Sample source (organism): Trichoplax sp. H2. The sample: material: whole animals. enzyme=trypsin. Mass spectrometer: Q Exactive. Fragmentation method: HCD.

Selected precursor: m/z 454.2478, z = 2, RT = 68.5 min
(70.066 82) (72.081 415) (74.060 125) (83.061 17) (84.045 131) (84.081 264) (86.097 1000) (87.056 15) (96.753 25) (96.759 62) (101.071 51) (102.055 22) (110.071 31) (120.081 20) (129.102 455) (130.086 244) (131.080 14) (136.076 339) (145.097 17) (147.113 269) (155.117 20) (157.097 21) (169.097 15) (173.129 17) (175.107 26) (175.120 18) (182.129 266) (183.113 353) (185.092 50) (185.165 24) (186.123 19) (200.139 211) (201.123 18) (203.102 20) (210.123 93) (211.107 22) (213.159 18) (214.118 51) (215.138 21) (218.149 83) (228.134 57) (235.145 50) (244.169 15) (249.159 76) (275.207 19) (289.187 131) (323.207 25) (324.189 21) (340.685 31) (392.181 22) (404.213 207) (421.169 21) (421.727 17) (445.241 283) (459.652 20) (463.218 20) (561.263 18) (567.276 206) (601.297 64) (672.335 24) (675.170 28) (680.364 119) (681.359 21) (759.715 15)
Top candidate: QVLYDAAK - 0.99
Mods: none
Monoisotopic mass: 906.4811 Da
Precursor error: -0.0 ppm
Share of listed intensity explained: 75%
Bonds covered: 6 of 7
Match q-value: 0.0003
From protein: glutamate carboxypeptidase II (TRIADDRAFT_64334, B3SAI0)
Protein positions: 402-409
Order taken from the database: Q1-V2
Labelled peaks:
  147.113 y1
  218.149 y2
  289.187 y3
  404.213 y4
  567.276 y5
  680.364 y6
  340.685 y6²⁺
  228.134 b2
  129.102 y1-H2O
  130.086 y1-NH3
  201.123 y2-NH3
  210.123 b2-H2O
  211.107 b2-NH3
  323.207 b3-H2O
  324.189 b3-NH3
  601.297 b5-H2O
  672.335 b6-H2O
  101.071 a1
  200.139 a2
  445.241 precursor-H2O²⁺
  185.165 internal-VL-CO
  213.159 internal-VL
  392.181 internal-LYD
  421.169 internal-YDAA
  463.218 internal-LYDA
  72.081 immonium V
  84.045 immonium Q-NH3
  84.081 immonium K-NH3
  86.097 immonium L/I
  136.076 immonium Y